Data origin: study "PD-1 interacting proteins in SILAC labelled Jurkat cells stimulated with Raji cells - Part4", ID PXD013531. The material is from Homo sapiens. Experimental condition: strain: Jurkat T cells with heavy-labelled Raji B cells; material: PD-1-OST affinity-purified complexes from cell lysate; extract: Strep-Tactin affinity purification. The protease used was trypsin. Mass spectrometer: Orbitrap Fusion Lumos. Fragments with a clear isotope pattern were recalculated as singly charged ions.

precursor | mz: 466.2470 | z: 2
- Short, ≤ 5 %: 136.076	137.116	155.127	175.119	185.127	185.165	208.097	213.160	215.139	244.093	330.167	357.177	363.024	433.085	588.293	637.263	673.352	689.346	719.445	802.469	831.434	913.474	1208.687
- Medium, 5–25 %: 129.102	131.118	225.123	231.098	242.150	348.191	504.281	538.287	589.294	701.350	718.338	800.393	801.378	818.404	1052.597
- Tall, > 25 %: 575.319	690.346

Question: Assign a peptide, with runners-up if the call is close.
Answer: LQDAGVYR[+10.0083], 0.99

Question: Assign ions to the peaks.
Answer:
690.346 → y6
575.319 → y5
801.378 → y7-NH3
818.404 → y7
800.393 → y7-H2O
504.281 → y4
242.150 → b2
225.123 → b2-NH3
348.191 → y2
136.076 → imm(Y)
185.127 → y1
357.177 → b3
244.093 → internal QD

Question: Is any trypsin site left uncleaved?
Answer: None.